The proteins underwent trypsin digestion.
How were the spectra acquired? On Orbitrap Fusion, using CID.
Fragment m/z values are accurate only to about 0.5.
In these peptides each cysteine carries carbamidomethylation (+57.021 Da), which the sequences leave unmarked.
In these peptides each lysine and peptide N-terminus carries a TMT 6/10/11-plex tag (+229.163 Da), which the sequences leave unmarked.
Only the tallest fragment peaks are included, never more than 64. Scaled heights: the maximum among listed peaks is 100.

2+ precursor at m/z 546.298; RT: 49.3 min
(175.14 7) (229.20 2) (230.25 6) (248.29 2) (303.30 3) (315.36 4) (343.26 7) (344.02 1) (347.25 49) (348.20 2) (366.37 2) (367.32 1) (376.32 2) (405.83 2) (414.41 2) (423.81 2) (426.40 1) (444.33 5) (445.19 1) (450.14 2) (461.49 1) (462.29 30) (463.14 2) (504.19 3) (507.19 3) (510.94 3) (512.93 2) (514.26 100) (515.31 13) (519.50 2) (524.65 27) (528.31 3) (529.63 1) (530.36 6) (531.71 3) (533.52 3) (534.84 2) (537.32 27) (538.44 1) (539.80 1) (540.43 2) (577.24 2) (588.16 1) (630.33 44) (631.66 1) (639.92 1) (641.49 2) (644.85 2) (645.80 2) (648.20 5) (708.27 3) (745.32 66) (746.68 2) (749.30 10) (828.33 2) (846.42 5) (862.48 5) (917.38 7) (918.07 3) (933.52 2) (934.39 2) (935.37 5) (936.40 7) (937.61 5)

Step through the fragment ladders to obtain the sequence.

Precursor (2+) at m/z 546.298: neutral mass 1090.581 Da.

y ladder from the C-terminus, baseline water + proton = 19.018:
y1 175.14: +156.12 = R
y3 347.25: +172.11 = a gap that fits A + T, or D + G (order open)
y4 462.29: +115.04 = D
y5 577.24: +114.95 = D
y6 648.20: +70.96 = A
y7 749.30: +101.10 = T
From: last y ion; to: whole peptide (MH+); difference: 342.29 = L/I with the terminal +229.16

The b series goes from the N-terminus, and its starting value is a proton (1.007):
b1 343.26: +342.25 = L/I with the terminal +229.16
b2 444.33: +101.07 = T
b3 515.31: +70.98 = A
b4 630.33: +115.02 = D
b5 745.32: +114.99 = D
b6 846.42: +101.10 = T
b7 917.38: +70.96 = A
From: last b ion; to: whole peptide (MH+ - H2O); difference: 156.20 = R

LTADDTAR matches; calculated mass 1090.582 Da. The ladders do not distinguish L from I.

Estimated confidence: 0.99
Annotation: 175.14 is y1, 315.36 is a1, 343.26 is b1, 347.25 is y3, 444.33 is b2, 462.29 is y4, 463.14 is y4 M+1, 515.31 is b3, 537.32 is prec-H2O²⁺, 577.24 is y5, 630.33 is b4, 648.20 is y6, 745.32 is b5, 749.30 is y7, 846.42 is b6, 917.38 is b7